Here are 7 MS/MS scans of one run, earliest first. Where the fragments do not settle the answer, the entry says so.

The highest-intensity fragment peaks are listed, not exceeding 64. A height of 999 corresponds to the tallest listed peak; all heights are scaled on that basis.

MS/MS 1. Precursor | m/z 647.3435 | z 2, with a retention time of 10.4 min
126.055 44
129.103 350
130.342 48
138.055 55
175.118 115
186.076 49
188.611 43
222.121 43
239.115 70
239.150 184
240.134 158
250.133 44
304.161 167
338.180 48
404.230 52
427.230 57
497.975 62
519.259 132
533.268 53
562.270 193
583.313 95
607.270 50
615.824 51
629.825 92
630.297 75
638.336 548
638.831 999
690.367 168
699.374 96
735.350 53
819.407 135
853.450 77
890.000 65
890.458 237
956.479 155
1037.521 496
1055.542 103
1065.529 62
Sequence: QKFAEKGW[+15.9949]QR (0.70); alternatively something unlisted (0.30)
Neutral mass: 1292.672 Da
Labelled peaks: 175.118: y1, 239.150: b2-H2O, 240.134: b2-NH3, 404.230: b3, 519.259: y8^2+, 562.270: y4, 583.313: y9^2+, 638.336: parent-H2O^2+, 638.831: parent-NH3^2+, 690.367: y5, 819.407: y6, 890.458: y7, 1037.521: y8

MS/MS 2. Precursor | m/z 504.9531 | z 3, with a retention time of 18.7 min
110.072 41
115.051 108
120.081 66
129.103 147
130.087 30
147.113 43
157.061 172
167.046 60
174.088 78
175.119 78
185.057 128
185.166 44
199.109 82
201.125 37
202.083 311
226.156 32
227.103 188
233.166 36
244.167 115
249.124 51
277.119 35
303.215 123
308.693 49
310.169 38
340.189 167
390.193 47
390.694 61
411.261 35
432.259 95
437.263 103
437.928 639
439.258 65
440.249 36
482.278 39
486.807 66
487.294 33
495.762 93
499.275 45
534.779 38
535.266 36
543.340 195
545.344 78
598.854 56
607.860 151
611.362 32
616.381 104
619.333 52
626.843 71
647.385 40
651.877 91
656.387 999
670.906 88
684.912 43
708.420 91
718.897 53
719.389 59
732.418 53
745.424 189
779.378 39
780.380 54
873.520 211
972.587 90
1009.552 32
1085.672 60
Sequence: no reliable match
Neutral mass: 1511.837 Da

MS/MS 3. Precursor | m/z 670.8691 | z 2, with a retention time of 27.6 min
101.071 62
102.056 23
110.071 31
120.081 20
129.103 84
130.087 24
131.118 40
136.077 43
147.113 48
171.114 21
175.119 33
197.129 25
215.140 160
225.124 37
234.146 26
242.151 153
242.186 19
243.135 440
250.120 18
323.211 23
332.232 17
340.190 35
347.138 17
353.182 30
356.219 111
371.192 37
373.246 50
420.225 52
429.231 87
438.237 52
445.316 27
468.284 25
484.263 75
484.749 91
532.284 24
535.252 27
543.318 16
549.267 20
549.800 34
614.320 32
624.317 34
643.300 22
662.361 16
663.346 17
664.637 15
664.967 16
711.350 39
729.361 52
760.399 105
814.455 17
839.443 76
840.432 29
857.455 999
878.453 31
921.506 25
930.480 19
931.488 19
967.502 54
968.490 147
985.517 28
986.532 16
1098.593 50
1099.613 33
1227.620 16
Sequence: LEIQPPKDWSK (0.99)
Elemental formula: C62H97N15O18
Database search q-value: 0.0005
Neutral mass: 1339.724 Da
Order not fixed by the main ion series: none
Labelled peaks: 101.071: imm. Q, 102.056: imm. E, 129.103: y1-H2O, 130.087: y1-NH3, 147.113: y1, 215.140: a2, 225.124: b2-H2O, 234.146: y2, 242.151: internal-IQ, 243.135: b2, 323.211: internal-PPK, 353.182: internal-EIQ-H2O, 356.219: b3, 371.192: internal-EIQ, 420.225: y3, 429.231: y7^2+, 438.237: internal-PPKD, 484.749: y8-NH3^2+, 535.252: y4, 549.800: y9^2+, 614.320: y10^2+, 624.317: internal-PPKDW, 663.346: y5, 711.350: internal-PPKDWS, 760.399: y6, 839.443: y7-H2O, 840.432: y7-NH3, 857.455: y7, 921.506: b8, 967.502: y8-H2O, 968.490: y8-NH3, 985.517: y8, 1098.593: y9

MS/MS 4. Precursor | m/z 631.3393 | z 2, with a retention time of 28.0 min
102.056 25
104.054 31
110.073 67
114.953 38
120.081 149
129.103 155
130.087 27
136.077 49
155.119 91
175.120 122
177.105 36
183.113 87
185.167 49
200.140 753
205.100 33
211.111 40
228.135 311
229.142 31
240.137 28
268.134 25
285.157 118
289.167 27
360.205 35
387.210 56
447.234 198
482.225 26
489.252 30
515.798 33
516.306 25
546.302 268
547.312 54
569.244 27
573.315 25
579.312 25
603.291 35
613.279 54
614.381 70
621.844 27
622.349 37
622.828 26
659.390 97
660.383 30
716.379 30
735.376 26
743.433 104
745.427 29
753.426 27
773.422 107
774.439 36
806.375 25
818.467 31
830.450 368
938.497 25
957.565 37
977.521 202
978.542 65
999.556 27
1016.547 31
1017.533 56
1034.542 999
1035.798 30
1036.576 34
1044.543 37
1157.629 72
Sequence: NIGFGNIVSANR (0.99)
Elemental formula: C54H88N18O17
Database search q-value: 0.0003
Neutral mass: 1260.664 Da
Order not fixed by the main ion series: N1-I2
Labelled peaks: 120.081: imm. F, 175.120: y1, 177.105: internal-GF-CO, 200.140: a2, 205.100: internal-GF, 211.111: b2-NH3, 228.135: b2, 268.134: b3-NH3, 285.157: b3, 289.167: y2, 360.205: y3, 447.234: y4, 489.252: b5, 546.302: y5, 603.291: b6, 622.828: parent-NH3^2+, 659.390: y6, 716.379: b7, 773.422: y7, 830.450: y8, 977.521: y9, 1034.542: y10

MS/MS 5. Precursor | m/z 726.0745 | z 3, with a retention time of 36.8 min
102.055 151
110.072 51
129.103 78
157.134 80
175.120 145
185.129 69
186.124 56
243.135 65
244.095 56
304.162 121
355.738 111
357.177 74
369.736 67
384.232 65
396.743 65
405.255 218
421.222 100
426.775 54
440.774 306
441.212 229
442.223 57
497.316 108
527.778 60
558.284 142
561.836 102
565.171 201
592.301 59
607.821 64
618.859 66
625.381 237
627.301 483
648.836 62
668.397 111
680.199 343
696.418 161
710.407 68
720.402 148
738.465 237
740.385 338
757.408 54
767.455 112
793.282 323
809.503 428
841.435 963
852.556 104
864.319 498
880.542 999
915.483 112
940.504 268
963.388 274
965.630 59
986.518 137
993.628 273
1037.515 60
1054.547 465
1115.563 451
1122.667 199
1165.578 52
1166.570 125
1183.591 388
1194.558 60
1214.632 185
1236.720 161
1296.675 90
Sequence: ILRGNALAALENVTLWHER (0.75); alternatively something unlisted (0.25)
Neutral mass: 2175.202 Da
Labelled peaks: 102.055: imm. E, 110.072: imm. H, 157.134: internal-AL-CO, 175.120: y1, 185.129: internal-AL, 243.135: internal-LE, 244.095: internal-EN, 304.162: y2, 357.177: internal-LEN, 369.736: b7^2+, 396.743: b8-NH3^2+, 405.255: b8^2+, 421.222: y6^2+, 440.774: b9^2+, 497.316: b10^2+, 527.778: y8^2+, 561.836: b11^2+, 592.301: y9^2+, 618.859: b12^2+, 625.381: b6, 627.301: y4, 648.836: y10^2+, 668.397: b13^2+, 710.407: b14-NH3^2+, 720.402: parent-NH3^3+, 738.465: b7, 740.385: y5, 809.503: b8, 841.435: y6, 880.542: b9, 940.504: y7, 965.630: a10, 993.628: b10, 1037.515: y8-NH3, 1054.547: y8, 1122.667: b11, 1165.578: y9-H2O, 1166.570: y9-NH3, 1183.591: y9, 1236.720: b12, 1296.675: y10

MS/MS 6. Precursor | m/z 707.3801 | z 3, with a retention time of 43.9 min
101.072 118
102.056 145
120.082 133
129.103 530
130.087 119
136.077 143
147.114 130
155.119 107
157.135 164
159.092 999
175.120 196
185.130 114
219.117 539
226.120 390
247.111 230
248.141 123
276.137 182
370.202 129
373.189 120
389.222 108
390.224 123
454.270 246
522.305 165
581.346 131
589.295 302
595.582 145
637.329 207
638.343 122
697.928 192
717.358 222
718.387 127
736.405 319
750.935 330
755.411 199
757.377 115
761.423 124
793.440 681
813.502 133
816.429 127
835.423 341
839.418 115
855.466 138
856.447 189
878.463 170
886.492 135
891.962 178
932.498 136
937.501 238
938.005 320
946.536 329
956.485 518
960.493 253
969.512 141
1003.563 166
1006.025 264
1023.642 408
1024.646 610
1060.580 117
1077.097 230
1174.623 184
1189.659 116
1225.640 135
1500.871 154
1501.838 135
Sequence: MITLEDIKNNPIVDSFIR as its M+2 isotope (0.65); alternatively MITLEDIKN[+0.9840]NPIVDSFIR as its M+1 isotope (0.25)
A deamidated peptide is hard to tell from a heavier isotope of the unmodified one.
Neutral mass: 2119.118 Da (M+2 peak)
Labelled peaks, taking the likeliest candidate: 102.056: imm. E, 120.082: imm. F, 175.120: y1, 522.305: y4, 637.329: y5, 718.387: y6-H2O, 736.405: y6, 816.429: b7, 878.463: y15-NH3^2+, 937.501: y16^2+, 938.005: y16^2+ isotope, 946.536: y8, 1060.580: y9, 1174.623: y10

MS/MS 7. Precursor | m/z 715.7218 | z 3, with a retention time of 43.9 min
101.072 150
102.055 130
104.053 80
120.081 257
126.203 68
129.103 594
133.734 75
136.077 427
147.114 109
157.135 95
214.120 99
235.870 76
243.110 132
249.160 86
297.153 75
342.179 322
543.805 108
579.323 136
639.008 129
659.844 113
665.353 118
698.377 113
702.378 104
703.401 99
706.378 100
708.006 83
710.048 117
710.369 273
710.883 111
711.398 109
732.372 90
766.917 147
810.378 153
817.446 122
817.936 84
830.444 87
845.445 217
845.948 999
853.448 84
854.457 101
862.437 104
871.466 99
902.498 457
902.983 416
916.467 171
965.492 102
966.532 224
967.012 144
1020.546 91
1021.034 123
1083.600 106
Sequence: VNQIGTLTETLEAID[+14.0157]MARR (0.15); alternatively VNQIGTLTE[+14.0157]TLEAIDMARR (0.05); alternatively VNQIGTLTETLE[+14.0157]AIDMARR (0.05); alternatively VNQIGTLTETLEAIDMAR[+14.0157]R (0.05); alternatively something unlisted (0.70)
The fragments leave the site open.
Neutral mass: 2144.144 Da
Labelled peaks, taking the likeliest candidate: 101.072: imm. Q, 102.055: imm. E, 104.053: imm. M, 214.120: b2, 342.179: b3, 659.844: y11^2+, 710.048: parent-NH3^3+, 710.369: y12^2+, 766.917: y13^2+, 817.446: y14^2+, 845.948: y15^2+, 902.498: y16^2+, 966.532: y17^2+

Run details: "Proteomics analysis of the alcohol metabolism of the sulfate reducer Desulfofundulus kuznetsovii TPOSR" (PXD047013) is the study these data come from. The sample was obtained from Desulfofundulus sp. TPOSR. Sample conditions: strain: TPOSR (DSM 110707); genome: GCF_011393055.1; material: cells; treatment: lactate (20 mM) as electron donor; time: mid-exponential phase. The proteins underwent trypsin digestion. Note that the data were acquired on Orbitrap Exploris 480 with HCD fragmentation.